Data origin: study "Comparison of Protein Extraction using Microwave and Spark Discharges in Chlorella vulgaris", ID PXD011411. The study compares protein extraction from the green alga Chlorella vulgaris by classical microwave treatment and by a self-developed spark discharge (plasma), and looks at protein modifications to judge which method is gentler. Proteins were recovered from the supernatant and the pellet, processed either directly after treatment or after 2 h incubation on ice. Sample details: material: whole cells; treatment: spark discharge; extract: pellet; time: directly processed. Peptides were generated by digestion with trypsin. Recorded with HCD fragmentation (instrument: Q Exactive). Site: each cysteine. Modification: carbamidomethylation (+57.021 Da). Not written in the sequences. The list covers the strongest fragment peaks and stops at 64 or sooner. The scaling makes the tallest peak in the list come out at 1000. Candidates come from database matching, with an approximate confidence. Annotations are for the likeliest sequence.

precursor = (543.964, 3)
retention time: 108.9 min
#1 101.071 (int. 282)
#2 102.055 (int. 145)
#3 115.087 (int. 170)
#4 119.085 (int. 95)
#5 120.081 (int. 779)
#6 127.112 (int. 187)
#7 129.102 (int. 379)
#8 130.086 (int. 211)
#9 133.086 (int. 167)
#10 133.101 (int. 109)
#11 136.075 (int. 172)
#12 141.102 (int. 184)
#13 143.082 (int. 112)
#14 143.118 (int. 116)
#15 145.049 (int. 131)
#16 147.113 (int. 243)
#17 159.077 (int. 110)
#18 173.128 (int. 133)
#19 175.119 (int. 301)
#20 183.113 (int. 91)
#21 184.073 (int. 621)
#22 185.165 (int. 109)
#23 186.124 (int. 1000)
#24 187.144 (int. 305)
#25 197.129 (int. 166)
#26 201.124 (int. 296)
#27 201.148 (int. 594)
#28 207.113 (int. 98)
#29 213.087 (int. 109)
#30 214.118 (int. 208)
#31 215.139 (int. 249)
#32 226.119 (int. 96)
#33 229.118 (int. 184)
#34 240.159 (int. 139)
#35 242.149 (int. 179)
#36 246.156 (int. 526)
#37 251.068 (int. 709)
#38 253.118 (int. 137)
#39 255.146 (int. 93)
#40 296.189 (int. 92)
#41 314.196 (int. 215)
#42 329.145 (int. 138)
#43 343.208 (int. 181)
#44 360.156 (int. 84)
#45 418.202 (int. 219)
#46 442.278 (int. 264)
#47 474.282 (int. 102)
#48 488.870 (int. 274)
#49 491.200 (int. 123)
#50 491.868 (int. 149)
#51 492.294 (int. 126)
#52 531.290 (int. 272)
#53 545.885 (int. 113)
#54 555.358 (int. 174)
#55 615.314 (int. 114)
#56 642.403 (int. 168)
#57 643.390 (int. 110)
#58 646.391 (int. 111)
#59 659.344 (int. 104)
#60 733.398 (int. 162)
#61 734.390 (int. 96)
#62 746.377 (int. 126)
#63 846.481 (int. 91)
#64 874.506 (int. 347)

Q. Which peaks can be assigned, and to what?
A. 101.071 (Q immonium); 175.119 (y1+); 187.144 (a2+); 197.129 (b2-H2O+); 215.139 (b2+); 246.156 (y2+); 418.202 (y4+); 531.290 (y5+); 555.358 (b5+); 659.344 (y6+); 746.377 (y7+)

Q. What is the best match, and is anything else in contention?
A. TLLQVTDISQLGDAR
Conf.: confident
Runners-up: -

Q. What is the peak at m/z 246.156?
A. The signal at m/z 246.156 corresponds to y2+, namely the last 2 residues (AR), charge 1+.

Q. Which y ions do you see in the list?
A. y1, y2, y4, y5, y6 and y7.